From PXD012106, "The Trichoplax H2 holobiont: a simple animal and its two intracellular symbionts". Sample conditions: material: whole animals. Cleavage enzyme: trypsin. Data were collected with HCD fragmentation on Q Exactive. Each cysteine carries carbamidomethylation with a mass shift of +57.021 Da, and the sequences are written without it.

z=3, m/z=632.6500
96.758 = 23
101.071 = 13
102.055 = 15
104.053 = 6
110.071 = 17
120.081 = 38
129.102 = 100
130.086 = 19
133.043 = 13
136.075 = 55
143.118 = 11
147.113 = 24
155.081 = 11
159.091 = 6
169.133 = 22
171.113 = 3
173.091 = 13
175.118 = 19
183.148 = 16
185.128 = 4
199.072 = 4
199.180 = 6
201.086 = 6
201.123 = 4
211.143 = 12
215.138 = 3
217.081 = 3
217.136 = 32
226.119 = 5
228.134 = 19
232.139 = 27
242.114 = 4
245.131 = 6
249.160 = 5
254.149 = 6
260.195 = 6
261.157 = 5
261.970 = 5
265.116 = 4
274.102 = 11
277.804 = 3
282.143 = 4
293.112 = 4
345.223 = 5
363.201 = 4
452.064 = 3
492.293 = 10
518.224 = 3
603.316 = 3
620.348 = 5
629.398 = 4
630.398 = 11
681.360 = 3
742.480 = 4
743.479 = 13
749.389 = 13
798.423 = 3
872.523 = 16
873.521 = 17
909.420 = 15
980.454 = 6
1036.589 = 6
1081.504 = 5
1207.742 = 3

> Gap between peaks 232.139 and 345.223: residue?
The peaks are 113.084 apart, matching leucine or isoleucine (L/I) with residue mass 113.084.

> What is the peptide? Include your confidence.
IMTGDLLATACEQFLGR - 99%

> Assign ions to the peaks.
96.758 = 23 ?
101.071 = 13 imm(Q)
102.055 = 15 imm(E)
104.053 = 6 imm(M)
110.071 = 17 ?
120.081 = 38 imm(F)
129.102 = 100 ?
130.086 = 19 ?
133.043 = 13 imm(C(cam))
136.075 = 55 ?
143.118 = 11 ?
147.113 = 24 ?
155.081 = 11 ?
159.091 = 6 ?
169.133 = 22 ?
171.113 = 3 ?
173.091 = 13 ?
175.118 = 19 y1+
183.148 = 16 ?
185.128 = 4 ?
199.072 = 4 ?
199.180 = 6 ?
201.086 = 6 ?
201.123 = 4 ?
211.143 = 12 ?
215.138 = 3 ?
217.081 = 3 ?
217.136 = 32 a2+
226.119 = 5 ?
228.134 = 19 ?
232.139 = 27 y2+
242.114 = 4 ?
245.131 = 6 b2+
249.160 = 5 ?
254.149 = 6 ?
260.195 = 6 ?
261.157 = 5 ?
261.970 = 5 ?
265.116 = 4 ?
274.102 = 11 internal TGD
277.804 = 3 ?
282.143 = 4 ?
293.112 = 4 ?
345.223 = 5 y3+
363.201 = 4 ?
452.064 = 3 ?
492.293 = 10 y4+
518.224 = 3 b5+
603.316 = 3 y5-NH3+
620.348 = 5 y5+
629.398 = 4 ?
630.398 = 11 ?
681.360 = 3 ?
742.480 = 4 ?
743.479 = 13 ?
749.389 = 13 y6+
798.423 = 3 ?
872.523 = 16 ?
873.521 = 17 ?
909.420 = 15 y7+
980.454 = 6 y8+
1036.589 = 6 ?
1081.504 = 5 y9+
1207.742 = 3 ?

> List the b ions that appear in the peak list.
b2 and b5.

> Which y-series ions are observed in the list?
y1, y2, y3, y4, y5, y6, y7, y8 and y9.

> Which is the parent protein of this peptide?
Band 7 domain-containing protein (TRIADDRAFT_28679, B3S497, Trichoplax adhaerens), residues 77 to 93.

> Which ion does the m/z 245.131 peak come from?
The peak at m/z 245.131 belongs to b2+, i.e. the first 2 residues (IM), charge 1+.